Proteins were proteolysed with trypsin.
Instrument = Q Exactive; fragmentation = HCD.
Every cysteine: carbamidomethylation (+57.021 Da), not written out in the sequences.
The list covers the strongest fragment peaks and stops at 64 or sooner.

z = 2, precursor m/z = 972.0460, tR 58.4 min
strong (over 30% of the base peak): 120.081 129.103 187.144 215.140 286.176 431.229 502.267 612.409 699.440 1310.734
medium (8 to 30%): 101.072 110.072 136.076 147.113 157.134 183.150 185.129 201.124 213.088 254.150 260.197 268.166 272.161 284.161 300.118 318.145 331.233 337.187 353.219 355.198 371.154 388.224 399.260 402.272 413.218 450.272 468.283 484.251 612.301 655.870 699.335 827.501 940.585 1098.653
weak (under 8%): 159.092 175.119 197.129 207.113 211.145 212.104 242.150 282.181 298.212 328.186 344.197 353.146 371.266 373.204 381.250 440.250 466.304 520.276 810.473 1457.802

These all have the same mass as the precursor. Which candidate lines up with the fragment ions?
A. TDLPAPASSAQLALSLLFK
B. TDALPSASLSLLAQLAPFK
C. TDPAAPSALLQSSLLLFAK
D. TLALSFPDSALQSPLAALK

Answer: D, TLALSFPDSALQSPLAALK.

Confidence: confident
Peak annotations:
147.113	y(1)
260.197	y(2)
331.233	y(3)
402.272	y(4)
612.409	y(6)
699.440	y(7)
827.501	y(8)
940.585	y(9)
1098.653	y(11)
1310.734	y(13)
655.870	y(13)++
1457.802	y(14)
215.140	b(2)
286.176	b(3)
399.260	b(4)
129.103	y(1)-H2O
810.473	y(8)-NH3
197.129	b(2)-H2O
268.166	b(3)-H2O
381.250	b(4)-H2O
468.283	b(5)-H2O
187.144	a(2)
371.266	a(4)
157.134	int. LA-CO
183.150	int. PL-CO
185.129	int. LA
201.124	int. LS
211.145	int. PL
213.088	int. PD
242.150	int. LQ
254.150	int. ALS-H2O
272.161	int. ALS
282.181	int. PLA
298.212	int. LAL
300.118	int. PDS
353.219	int. PLAA
371.154	int. PDSA
466.304	int. PLAAL
612.301	int. PDSALQ
101.072	imm(Q)
120.081	imm(F)